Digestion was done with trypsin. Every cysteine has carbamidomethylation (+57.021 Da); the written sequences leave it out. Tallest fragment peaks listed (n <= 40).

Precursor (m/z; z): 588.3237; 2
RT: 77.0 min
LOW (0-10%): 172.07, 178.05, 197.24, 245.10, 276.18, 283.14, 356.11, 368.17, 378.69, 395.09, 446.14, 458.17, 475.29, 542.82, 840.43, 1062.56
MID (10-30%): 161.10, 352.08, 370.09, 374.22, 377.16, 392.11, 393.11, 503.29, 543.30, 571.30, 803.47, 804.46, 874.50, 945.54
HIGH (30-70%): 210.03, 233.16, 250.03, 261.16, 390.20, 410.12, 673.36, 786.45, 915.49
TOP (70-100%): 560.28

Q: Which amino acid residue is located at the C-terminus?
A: R (arginine).

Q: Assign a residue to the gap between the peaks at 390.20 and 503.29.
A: Between the peaks lies a gap of 113.09, matching leucine or isoleucine (L/I), for which the residue mass is 113.08.

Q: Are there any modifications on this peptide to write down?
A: Nope.

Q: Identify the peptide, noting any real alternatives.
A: LFELIGEAAGR
Confidence: 0.99

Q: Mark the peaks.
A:
374.22: y4
560.28: y6
673.36: y7
786.45: y8
915.49: y9
1062.56: y10
261.16: b2
390.20: b3
503.29: b4
233.16: a2
475.29: a4

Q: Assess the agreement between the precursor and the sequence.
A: Referenced to the computed m/z of 588.3246, the error is -1.5 ppm.

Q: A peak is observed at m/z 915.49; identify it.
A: The ion y9 accounts for m/z 915.49: the last 9 residues (ELIGEAAGR), charge 1+.

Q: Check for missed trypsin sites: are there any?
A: Count: 0.